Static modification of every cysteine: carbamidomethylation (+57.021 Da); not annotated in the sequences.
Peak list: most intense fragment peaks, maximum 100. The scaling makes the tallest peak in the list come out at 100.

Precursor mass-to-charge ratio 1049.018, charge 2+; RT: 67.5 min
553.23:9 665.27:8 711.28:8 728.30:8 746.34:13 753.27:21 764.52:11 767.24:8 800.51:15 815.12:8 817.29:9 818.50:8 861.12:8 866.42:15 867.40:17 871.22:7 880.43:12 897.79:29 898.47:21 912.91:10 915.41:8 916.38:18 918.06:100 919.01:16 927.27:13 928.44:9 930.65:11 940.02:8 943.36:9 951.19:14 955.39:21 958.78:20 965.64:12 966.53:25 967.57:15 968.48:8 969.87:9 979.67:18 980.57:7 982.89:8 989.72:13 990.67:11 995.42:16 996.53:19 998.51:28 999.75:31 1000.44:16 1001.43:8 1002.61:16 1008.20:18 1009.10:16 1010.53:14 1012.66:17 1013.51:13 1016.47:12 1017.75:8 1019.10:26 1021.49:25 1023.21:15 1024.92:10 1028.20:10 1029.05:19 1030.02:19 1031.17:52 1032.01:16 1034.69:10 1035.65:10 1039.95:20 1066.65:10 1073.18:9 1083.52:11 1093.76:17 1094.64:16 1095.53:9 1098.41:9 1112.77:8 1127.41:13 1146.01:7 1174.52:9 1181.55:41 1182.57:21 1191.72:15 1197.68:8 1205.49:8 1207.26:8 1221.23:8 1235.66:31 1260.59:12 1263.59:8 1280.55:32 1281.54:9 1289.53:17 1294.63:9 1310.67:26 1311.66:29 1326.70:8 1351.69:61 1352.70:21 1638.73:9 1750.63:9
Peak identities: 753.27 is y6, 866.42 is y7 +L, 1181.55 is y10 +DSL, 1280.55 is y11 +V, 1351.69 is y12 +A, 1638.73 is y15 +STV, 746.34 is b8, 817.29 is b9 +A, 916.38 is b10 +V, 1750.63 is b17, 1263.59 is y11-NH3, 728.30 is b8-H2O, 1326.70 is b14-H2O, 1039.95 is precursor-H2O++, 1182.57 is y10 M+1, 1281.54 is y11 M+1, 1352.70 is y12 M+1
Proposed sequence: ADNASSTVAVDSLLNYETVK
Estimated confidence: 0.99
PTMs: none; Molecular formula: C89H145N23O35; Theoretical neutral mass: 2096.0273 Da; Explained intensity: 20%; Bonds covered: 7 of 19; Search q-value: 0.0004; Neutral mass: 2096.021 Da; Residues whose order the peaks leave open: A1-S5, S6-V8, D11-L13, N15-E17, T18-K20

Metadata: The proteins were cleaved with trypsin. How were the ions fragmented? By CID. Fragments were measured at unit resolution, so match them within 0.5 m/z.